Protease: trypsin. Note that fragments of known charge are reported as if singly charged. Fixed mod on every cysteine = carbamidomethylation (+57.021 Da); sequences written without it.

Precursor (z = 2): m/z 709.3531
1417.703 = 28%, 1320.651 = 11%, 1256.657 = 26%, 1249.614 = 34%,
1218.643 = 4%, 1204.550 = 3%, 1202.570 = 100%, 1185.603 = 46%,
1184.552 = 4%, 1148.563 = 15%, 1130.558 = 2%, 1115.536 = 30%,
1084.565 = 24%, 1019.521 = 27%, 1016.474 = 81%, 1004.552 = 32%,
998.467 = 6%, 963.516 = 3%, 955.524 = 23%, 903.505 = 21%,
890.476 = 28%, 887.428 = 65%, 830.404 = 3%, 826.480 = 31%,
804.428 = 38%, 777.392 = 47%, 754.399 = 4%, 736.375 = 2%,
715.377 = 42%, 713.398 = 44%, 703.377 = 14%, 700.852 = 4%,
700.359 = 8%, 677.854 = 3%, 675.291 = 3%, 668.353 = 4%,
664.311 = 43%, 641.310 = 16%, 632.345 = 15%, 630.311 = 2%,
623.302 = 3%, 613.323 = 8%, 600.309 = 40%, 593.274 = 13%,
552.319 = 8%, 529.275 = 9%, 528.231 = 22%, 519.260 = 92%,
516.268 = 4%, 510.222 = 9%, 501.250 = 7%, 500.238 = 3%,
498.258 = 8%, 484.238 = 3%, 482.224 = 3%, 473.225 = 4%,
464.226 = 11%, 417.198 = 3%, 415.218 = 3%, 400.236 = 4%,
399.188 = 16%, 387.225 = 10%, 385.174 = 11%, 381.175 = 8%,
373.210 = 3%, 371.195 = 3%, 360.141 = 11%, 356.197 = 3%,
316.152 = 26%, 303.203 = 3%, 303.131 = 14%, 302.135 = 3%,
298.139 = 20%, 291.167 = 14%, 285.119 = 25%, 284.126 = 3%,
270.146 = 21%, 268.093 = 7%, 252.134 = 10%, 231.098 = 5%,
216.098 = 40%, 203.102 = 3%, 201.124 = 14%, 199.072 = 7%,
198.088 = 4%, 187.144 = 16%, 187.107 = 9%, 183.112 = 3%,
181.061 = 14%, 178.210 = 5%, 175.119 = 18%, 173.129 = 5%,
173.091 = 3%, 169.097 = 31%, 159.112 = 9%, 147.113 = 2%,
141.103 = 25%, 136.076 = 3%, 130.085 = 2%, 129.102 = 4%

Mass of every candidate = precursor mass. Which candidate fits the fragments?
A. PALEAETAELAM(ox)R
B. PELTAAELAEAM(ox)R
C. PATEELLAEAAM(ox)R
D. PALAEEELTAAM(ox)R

PATEELLAEAAM(ox)R, choice C.

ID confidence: confident, 99%
Ion assignments: a2 141.103, b2 169.097, y1 175.119, b3-H2O 252.134, b3 270.146, internal ATE-H2O 284.126, internal ATE 302.135, internal TEE 360.141, a4 371.195, b4-H2O 381.175, b4 399.188, y4 464.226, internal TEEL 473.225, a5 500.238, b5-H2O 510.222, b5 528.231, y5-CH4SO 529.275, y5 593.274, y6-CH4SO 600.309, a6 613.323, b6-H2O 623.302, b6 641.310, y6 664.311, y7-CH4SO 713.398, b7 754.399, y7 777.392, y8-CH4SO 826.480, y8 890.476, y9-CH4SO 955.524, y9 1019.521, y10-CH4SO 1084.565, y10-H2O 1130.558, y10 1148.563, y11 1249.614, y12-CH4SO 1256.657, y12 1320.651, precursor 1417.703